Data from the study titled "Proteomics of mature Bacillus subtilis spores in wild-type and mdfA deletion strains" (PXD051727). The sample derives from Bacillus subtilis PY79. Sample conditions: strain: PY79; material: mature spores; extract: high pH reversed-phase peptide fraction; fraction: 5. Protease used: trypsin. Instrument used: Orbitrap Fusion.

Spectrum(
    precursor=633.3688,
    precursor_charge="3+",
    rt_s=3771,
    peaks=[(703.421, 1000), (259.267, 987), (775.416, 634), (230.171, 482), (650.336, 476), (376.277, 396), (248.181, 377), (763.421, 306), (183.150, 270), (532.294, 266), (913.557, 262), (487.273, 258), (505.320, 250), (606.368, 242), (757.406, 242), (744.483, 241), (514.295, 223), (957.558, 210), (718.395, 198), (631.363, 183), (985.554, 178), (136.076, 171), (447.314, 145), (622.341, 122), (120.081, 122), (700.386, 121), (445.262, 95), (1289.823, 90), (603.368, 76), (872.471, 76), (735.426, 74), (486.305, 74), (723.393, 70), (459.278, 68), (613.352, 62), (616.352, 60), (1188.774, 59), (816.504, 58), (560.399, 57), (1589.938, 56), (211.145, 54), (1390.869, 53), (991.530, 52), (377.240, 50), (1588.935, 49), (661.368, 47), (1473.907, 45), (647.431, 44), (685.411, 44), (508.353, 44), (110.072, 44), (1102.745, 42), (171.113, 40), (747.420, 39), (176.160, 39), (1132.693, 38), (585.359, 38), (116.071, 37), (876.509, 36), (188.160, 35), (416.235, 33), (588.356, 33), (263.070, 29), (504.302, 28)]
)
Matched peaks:
| m/z | ion |
|---|---|
| 376.28 | y1 |
| 505.32 | y2 |
| 606.37 | y3 |
| 703.42 | y4 |
| 816.50 | y5 |
| 913.56 | y6 |
| 445.26 | b3 |
| 532.29 | b4 |
| 631.36 | b5 |
| 718.40 | b6 |
| 775.42 | b7 |
| 872.47 | b8 |
| 985.55 | b9 |
| 588.36 | y3-H2O |
| 685.41 | y4-H2O |
| 613.35 | b5-H2O |
| 700.39 | b6-H2O |
| 757.41 | b7-H2O |
| 504.30 | a4 |
| 603.37 | a5 |
| 747.42 | a7 |
| 957.56 | a9 |
| 183.15 | int PI-CO |
| 211.15 | int PI |
| 230.17 | intact tag |
Sequence: [TMT6plex]-SGASVSGPIPLPTEK[TMT6plex]
Est. probability: 99%
Alternatives: nothing close
Elemental formula: C79[13C]8H146N18[15N]2O26 | Calculated monoisotopic mass: 1897.0926 Da | Mass error: -4.2 ppm | Observed mass: 1897.085 Da